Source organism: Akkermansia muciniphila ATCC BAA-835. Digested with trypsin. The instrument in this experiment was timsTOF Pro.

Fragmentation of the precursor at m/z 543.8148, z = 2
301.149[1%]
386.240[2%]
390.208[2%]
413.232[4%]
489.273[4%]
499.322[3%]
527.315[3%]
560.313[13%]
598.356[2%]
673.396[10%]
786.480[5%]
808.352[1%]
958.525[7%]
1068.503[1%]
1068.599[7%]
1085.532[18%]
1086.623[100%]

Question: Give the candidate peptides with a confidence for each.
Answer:
- KGDLLAVTGGR	very high

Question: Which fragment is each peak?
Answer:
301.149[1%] b3
386.240[2%] n/a
390.208[2%] y4
413.232[4%] n/a
489.273[4%] y5
499.322[3%] a5
527.315[3%] b5
560.313[13%] y6
598.356[2%] b6
673.396[10%] y7
786.480[5%] y8
808.352[1%] n/a
958.525[7%] y10
1068.503[1%] n/a
1068.599[7%] n/a
1085.532[18%] n/a
1086.623[100%] precursor

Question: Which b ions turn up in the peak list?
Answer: b3, b5 and b6.

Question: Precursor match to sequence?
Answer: m/z calculated: 543.8169. Resulting error: -3.9 ppm.

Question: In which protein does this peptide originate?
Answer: Glycosyl transferase family 51 (Amuc_1241, B2URI1), residues 353 to 363.

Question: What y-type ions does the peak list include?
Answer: y4, y5, y6, y7, y8 and y10.